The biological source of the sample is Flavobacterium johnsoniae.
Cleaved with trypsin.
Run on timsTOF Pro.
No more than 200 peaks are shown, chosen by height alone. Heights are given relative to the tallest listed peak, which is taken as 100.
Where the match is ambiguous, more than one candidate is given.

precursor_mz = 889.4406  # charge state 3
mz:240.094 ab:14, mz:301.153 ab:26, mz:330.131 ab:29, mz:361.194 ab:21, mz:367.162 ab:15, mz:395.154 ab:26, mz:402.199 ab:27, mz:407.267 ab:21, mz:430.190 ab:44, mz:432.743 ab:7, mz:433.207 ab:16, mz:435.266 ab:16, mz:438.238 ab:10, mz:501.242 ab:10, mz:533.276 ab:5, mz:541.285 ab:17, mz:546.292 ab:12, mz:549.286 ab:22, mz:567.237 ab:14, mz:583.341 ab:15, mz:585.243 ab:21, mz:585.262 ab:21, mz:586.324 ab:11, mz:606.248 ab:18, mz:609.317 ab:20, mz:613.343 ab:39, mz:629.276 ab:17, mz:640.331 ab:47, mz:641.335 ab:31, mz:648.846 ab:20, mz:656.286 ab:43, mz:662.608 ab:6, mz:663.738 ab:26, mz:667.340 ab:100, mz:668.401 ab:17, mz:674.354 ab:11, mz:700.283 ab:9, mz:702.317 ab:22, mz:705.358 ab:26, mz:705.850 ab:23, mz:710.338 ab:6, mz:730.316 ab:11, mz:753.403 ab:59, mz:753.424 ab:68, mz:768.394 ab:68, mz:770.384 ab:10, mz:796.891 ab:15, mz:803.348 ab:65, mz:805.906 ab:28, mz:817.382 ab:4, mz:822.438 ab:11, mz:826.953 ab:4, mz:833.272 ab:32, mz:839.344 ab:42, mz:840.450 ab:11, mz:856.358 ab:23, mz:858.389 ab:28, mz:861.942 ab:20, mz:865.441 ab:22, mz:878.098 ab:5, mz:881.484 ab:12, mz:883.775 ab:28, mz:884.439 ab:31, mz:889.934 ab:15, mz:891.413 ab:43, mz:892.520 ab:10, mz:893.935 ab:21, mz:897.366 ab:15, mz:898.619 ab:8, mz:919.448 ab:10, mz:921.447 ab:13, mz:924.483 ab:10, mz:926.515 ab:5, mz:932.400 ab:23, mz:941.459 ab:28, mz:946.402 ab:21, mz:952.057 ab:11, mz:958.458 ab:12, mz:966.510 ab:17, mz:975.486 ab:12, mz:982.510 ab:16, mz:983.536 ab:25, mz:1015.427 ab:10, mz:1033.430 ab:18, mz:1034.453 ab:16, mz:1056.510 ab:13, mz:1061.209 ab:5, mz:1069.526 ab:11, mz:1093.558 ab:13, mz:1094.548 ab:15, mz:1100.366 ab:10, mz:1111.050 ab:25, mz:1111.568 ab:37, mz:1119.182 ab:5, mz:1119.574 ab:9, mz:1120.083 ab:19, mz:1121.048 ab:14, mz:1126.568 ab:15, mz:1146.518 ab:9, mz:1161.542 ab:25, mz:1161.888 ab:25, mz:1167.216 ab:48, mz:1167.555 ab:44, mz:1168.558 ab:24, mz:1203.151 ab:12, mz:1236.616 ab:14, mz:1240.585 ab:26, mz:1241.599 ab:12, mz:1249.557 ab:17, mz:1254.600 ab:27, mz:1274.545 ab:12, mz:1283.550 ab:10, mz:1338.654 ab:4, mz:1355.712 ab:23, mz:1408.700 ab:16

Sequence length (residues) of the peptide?
24 residues long.

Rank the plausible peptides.
1) TAQEPIISTDPTTAEETITTQYQK [99%]

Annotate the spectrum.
[(438.238, "y3 +YQK"), (667.340, "y5 +TQ"), (768.394, "y6 +T"), (881.484, "y7 +I"), (982.510, "y8 +T"), (1111.568, "y9 +E"), (1240.585, "y10 +E"), (805.906, "y14 2+"), (301.153, "b3 +TAQ"), (430.190, "b4 +E"), (640.331, "b6 +PI"), (753.424, "b7 +I"), (840.450, "b8 +S"), (1056.510, "b10 +TD"), (1254.600, "b12 +PT"), (1093.558, "y9-H2O"), (1094.548, "y9-NH3"), (796.891, "y14-H2O 2+"), (822.438, "b8-H2O"), (924.483, "b9-NH3"), (1236.616, "b12-H2O"), (1338.654, "b13-NH3"), (1408.700, "b14-H2O"), (402.199, "a4"), (883.775, "precursor-NH3 3+"), (330.131, "internal-AEE"), (641.335, "b6 M+1"), (1241.599, "y10 M+1")]

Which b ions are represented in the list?
b3, b4, b6, b7, b8, b10 and b12.